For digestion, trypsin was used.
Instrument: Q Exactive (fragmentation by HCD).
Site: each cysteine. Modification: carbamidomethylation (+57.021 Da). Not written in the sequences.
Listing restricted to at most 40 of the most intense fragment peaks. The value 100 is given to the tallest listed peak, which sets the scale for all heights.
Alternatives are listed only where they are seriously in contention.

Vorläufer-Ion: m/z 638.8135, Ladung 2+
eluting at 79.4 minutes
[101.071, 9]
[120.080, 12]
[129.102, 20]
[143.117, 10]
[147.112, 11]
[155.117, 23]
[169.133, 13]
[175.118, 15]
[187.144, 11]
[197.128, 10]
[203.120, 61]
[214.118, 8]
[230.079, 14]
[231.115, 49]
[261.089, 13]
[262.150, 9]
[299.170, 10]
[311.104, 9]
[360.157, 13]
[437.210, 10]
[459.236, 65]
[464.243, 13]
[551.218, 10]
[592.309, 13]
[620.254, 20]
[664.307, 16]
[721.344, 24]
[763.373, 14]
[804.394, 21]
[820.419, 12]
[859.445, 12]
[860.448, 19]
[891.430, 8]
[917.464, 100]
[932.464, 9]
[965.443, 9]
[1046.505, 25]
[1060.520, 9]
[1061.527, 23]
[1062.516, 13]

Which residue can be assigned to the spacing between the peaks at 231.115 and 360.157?
gap=129.042; residue=glutamate (E); residue mass=129.043

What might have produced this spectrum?
VMEPVEQTTSR (almost certain)

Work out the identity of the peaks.
101.07 -> Q immonium; 169.13 -> int. PV-CO; 175.12 -> y1; 197.13 -> int. PV; 203.12 -> a2; 231.12 -> b2; 261.09 -> int. ME; 262.15 -> y2; 360.16 -> b3; 459.24 -> y8^2; 464.24 -> y4; 721.34 -> y6; 820.42 -> y7; 917.46 -> y8; 1046.51 -> y9

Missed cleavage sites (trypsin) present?
None were missed.